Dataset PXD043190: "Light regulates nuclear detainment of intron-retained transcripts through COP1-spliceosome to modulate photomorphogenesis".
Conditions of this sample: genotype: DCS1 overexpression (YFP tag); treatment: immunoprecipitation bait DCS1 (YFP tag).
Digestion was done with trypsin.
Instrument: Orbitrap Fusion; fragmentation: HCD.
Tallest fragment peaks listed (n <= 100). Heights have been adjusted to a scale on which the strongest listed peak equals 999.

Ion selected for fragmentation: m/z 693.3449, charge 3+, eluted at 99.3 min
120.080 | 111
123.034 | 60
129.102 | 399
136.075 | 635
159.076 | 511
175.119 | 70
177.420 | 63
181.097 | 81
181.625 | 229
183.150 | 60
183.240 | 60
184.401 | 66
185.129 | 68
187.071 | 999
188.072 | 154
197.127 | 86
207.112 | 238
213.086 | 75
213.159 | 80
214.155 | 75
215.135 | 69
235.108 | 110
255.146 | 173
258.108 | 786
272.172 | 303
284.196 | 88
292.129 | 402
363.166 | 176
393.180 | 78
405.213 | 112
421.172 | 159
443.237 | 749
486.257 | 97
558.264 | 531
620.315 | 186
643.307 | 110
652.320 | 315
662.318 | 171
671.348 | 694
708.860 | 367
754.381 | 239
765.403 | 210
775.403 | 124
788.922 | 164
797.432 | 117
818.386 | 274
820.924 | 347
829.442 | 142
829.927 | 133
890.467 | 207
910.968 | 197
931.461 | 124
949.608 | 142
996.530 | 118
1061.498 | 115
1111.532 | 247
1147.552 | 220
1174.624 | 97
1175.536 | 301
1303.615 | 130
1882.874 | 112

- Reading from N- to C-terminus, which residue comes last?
  Arginine (R).

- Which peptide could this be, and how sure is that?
  DAAYQIIKDELM(+15.99)LDGNPR
Confidence: 0.99

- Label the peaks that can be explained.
  175.119 [y1 +R], 272.172 [y2 +P], 443.237 [y4 +GN], 558.264 [y5 +D], 671.348 [y6 +L], 818.386 [y7 +M(+15.99)], 931.461 [y8 +L], 1175.536 [y10 +DE], 652.320 [y11^2 +K], 708.860 [y12^2 +I], 765.403 [y13^2 +I], 829.442 [y14^2 +Q], 910.968 [y15^2 +Y], 187.071 [b2 +DA], 258.108 [b3 +A], 421.172 [b4 +Y], 662.318 [b6 +QI], 775.403 [b7 +I], 1147.552 [b10 +KDE], 255.146 [y2-NH3], 754.381 [y7-CH4SO], 1111.532 [y10-CH4SO], 643.307 [y11-H2O^2], 797.432 [y14-CH4SO^2], 820.924 [y14-NH3^2], 159.076 [a2], 393.180 [a4], 207.112 [internal-AY-CO], 235.108 [internal-AY], 292.129 [internal-YQ], 363.166 [internal-AYQ], 405.213 [internal-YQI], 486.257 [internal-IKDE], 136.075 [immonium Y]